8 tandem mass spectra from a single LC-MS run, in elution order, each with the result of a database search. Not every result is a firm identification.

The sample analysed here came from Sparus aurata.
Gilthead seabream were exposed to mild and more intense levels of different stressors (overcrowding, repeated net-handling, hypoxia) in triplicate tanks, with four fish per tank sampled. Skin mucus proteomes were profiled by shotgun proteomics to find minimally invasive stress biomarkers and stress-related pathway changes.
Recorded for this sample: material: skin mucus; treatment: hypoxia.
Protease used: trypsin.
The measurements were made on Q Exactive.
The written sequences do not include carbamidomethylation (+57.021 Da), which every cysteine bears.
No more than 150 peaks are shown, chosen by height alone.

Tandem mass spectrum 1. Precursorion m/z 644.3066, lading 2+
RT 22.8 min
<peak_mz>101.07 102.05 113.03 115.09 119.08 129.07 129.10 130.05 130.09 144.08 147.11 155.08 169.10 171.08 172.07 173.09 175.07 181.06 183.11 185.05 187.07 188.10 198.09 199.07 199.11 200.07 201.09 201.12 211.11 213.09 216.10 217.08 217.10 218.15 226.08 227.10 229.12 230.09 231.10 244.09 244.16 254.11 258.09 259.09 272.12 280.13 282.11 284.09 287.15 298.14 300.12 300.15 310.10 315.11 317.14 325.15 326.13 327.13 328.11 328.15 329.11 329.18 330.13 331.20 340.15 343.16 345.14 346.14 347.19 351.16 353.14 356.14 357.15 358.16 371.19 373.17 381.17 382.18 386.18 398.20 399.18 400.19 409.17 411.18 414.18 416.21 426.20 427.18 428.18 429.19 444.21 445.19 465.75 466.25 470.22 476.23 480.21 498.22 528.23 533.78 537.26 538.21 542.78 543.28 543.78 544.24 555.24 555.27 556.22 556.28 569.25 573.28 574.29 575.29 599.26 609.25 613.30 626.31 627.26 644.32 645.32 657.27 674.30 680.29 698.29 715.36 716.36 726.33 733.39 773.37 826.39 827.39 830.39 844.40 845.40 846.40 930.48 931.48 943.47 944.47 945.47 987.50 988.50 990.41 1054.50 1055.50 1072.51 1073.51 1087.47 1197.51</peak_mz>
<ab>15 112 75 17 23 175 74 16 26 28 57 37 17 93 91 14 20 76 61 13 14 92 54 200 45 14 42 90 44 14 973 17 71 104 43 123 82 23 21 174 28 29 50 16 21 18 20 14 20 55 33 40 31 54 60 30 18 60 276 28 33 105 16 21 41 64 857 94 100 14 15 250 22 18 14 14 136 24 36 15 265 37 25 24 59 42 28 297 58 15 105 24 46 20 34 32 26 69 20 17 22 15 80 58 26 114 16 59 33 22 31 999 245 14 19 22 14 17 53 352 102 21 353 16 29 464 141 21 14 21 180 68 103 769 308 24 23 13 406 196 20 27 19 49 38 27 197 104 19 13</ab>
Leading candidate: no peptide assigned

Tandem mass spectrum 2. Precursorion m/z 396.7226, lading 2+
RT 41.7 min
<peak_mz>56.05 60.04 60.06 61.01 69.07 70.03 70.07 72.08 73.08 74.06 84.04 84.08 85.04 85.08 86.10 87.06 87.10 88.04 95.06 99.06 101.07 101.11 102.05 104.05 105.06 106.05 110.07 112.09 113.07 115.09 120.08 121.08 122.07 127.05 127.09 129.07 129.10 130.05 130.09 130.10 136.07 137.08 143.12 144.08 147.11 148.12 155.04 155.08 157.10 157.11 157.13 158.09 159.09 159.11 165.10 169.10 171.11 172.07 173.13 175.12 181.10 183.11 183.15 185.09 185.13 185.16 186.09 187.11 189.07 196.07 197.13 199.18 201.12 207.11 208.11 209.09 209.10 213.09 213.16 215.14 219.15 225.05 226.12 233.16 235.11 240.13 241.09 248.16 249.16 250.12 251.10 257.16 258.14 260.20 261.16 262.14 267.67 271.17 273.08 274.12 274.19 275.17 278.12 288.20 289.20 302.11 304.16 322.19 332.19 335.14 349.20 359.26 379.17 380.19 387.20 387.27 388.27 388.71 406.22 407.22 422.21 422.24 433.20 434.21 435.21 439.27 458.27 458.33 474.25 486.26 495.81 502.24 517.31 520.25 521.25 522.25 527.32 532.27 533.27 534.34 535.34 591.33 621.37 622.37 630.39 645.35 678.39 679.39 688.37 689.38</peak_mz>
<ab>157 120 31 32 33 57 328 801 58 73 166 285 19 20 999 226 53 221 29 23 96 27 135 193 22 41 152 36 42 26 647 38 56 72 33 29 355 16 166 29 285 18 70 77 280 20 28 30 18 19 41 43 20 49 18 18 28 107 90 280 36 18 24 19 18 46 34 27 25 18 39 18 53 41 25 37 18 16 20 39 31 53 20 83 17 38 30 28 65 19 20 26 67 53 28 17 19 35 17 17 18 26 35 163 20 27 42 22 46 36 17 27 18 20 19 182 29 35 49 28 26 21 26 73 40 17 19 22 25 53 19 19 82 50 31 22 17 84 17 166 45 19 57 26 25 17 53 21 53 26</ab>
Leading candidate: NGSFVLR (prob. 0.95)
Peak annotations:
imm(S) 60.04
imm(V) 72.08
imm(V) iso1 73.08
imm(L/I) 86.10
a1+ 87.06
imm(L/I) iso1 87.10
imm(R-NH3) 112.09
imm(F) 120.08
imm(F) iso1 121.08
a2+ 144.08
b2-NH3+ 155.04
y1-H2O+ 157.11
y1-NH3+ 158.09
b2+ 172.07
y1+ 175.12
internal VL-CO 185.16
internal SF-CO 207.11
internal VL 213.16
internal SF 235.11
b3-H2O+ 241.09
y4++ 267.67
y2-NH3+ 271.17
y2+ 288.20
y2+ iso1 289.20
y3+ 387.27
y3+ iso1 388.27
y4-NH3+ 517.31
y4+ 534.34
y4+ iso1 535.34
y5+ 621.37
y5+ iso1 622.37
y6+ 678.39
y6+ iso1 679.39

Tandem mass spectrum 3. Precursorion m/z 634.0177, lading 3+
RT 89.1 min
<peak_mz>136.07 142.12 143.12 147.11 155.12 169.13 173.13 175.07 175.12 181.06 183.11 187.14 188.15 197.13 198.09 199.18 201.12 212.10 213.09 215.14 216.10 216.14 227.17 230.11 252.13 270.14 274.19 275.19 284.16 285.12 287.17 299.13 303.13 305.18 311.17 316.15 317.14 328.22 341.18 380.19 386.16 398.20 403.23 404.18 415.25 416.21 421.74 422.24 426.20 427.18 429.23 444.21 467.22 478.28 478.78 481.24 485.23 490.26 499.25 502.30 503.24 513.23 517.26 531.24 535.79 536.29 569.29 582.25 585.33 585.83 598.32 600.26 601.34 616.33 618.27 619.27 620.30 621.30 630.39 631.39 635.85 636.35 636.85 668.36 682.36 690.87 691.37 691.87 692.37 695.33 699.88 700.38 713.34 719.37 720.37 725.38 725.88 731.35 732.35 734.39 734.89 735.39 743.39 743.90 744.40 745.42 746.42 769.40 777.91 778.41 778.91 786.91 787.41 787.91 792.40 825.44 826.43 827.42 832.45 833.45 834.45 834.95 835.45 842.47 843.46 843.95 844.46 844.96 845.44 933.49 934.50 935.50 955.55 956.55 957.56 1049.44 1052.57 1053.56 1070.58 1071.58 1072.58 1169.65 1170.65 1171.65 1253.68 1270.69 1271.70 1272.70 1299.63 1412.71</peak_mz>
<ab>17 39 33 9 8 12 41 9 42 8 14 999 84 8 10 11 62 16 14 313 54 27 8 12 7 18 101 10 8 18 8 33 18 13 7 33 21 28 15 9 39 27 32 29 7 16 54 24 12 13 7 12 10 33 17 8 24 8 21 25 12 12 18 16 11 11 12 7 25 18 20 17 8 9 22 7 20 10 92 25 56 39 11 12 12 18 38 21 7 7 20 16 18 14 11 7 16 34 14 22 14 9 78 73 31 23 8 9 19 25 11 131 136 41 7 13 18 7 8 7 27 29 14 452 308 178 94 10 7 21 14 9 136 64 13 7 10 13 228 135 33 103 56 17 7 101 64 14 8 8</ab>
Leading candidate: unassigned

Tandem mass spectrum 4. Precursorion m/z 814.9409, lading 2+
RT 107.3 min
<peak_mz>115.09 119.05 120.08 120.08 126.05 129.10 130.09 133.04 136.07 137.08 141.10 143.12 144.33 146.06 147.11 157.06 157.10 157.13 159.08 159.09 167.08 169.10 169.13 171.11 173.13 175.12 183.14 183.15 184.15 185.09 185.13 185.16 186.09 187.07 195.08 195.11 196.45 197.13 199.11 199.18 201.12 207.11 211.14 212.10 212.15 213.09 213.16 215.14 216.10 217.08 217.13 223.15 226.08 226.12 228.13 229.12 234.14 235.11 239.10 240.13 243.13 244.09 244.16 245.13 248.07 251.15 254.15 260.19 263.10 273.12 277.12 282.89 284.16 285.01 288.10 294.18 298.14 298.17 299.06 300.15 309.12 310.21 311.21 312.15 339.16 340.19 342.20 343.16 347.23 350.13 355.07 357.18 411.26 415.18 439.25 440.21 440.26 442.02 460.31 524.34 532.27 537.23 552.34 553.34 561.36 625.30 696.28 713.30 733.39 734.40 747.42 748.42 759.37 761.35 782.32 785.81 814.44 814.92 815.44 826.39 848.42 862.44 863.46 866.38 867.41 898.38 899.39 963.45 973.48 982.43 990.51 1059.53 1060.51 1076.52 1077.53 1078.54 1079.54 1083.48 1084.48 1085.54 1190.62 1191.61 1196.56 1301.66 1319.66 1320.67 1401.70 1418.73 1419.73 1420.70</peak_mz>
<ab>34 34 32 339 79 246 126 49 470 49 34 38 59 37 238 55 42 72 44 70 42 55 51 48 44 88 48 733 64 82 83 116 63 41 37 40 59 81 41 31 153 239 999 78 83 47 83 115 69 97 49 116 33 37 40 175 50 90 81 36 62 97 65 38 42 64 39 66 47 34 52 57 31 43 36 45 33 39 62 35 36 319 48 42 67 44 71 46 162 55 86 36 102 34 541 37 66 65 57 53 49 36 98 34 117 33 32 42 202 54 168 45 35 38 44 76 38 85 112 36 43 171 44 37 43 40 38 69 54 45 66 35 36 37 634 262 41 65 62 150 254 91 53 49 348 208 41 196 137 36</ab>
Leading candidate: no confident match

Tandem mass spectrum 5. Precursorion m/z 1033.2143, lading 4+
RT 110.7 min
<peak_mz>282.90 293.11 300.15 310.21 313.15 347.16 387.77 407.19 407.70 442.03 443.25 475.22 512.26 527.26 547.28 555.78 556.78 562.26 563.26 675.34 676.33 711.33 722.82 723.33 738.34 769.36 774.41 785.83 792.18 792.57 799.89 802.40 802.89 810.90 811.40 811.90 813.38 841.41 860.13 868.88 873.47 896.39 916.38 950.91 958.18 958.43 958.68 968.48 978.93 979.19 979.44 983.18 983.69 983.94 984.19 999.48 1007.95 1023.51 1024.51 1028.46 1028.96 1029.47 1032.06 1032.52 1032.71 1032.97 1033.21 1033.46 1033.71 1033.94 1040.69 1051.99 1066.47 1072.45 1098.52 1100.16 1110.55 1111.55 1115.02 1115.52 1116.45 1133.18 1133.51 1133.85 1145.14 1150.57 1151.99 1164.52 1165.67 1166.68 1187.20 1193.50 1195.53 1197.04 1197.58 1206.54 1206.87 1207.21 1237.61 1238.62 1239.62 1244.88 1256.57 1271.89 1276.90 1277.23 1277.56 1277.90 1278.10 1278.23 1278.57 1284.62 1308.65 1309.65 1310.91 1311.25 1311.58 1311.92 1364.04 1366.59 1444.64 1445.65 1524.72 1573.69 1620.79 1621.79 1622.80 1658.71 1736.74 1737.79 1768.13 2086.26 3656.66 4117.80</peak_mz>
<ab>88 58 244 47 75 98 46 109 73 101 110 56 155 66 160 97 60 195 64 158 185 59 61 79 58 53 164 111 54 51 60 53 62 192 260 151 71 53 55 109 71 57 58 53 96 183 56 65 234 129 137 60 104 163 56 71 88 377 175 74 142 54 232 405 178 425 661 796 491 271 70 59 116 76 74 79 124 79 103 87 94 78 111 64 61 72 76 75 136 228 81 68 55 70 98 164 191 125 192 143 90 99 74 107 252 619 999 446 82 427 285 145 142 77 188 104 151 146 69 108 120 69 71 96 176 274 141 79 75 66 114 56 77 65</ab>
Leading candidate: unassigned

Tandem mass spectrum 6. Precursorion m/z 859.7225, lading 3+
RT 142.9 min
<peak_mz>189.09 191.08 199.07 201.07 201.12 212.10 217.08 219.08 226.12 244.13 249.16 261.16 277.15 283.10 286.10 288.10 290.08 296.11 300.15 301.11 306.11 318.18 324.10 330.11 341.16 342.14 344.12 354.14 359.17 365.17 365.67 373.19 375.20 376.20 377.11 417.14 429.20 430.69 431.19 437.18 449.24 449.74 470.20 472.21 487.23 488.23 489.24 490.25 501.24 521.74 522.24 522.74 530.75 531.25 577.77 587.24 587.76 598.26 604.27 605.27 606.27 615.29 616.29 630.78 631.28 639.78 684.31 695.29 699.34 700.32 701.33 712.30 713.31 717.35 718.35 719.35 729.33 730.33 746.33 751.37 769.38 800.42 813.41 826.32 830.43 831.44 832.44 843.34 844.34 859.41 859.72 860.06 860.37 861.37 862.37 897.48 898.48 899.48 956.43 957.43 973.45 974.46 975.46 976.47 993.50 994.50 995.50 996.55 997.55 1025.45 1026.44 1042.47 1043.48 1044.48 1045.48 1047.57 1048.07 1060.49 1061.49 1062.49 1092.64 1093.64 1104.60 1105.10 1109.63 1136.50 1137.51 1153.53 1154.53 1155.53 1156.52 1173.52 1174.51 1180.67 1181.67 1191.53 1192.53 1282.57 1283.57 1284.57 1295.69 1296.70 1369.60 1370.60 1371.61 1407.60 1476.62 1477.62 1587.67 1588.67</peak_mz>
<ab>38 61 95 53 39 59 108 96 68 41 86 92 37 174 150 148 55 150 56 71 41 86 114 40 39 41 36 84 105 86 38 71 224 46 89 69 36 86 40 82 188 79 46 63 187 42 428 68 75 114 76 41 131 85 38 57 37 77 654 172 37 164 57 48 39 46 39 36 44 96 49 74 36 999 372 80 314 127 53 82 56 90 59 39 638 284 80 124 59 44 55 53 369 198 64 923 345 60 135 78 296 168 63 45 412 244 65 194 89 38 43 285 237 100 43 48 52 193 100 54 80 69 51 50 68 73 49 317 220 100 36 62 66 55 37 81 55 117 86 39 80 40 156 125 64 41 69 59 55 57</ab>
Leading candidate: unidentified

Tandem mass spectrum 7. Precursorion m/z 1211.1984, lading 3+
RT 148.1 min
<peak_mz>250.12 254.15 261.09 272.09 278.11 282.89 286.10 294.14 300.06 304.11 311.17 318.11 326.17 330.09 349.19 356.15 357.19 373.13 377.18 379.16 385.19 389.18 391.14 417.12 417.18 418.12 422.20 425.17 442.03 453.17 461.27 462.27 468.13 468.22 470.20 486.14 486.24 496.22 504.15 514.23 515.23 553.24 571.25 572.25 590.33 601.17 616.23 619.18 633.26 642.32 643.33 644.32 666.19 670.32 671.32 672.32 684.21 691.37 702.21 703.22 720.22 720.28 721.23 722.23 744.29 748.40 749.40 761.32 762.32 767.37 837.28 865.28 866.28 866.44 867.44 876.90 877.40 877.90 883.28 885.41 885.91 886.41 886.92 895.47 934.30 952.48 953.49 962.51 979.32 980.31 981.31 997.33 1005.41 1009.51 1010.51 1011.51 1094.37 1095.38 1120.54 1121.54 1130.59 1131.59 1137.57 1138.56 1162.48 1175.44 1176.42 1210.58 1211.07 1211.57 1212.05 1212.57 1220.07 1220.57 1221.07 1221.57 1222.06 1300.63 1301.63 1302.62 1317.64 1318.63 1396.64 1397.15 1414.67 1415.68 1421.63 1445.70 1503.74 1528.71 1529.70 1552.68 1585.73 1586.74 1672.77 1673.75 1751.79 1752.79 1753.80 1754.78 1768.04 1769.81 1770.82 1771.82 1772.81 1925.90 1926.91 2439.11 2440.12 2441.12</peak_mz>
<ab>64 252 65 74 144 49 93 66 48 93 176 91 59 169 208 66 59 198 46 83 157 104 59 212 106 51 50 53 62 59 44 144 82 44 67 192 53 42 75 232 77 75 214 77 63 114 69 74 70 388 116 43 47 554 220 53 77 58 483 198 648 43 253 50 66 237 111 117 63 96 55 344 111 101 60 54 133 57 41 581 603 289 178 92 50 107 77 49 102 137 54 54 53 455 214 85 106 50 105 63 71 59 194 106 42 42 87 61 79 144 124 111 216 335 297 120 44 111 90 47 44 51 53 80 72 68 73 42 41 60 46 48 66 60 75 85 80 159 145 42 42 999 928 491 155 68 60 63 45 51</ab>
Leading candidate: no confident match

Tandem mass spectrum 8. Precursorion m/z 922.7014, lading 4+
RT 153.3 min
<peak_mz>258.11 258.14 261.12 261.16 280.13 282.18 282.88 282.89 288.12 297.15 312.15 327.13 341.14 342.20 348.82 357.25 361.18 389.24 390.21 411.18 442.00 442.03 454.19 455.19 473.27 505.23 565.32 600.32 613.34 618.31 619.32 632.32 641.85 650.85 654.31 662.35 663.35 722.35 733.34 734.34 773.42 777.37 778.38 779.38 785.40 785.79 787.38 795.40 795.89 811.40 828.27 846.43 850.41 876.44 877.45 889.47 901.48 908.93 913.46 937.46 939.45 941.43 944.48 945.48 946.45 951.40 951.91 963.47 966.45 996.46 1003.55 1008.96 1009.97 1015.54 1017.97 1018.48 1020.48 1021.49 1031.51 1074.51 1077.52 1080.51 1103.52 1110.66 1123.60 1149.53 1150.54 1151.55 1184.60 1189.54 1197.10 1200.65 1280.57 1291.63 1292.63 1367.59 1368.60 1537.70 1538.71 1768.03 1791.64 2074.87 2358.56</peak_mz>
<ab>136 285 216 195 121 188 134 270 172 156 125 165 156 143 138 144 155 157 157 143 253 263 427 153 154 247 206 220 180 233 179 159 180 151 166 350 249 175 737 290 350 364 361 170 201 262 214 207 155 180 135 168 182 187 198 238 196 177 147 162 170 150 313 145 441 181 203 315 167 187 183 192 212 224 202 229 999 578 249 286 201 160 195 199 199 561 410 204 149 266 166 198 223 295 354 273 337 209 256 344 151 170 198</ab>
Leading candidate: none found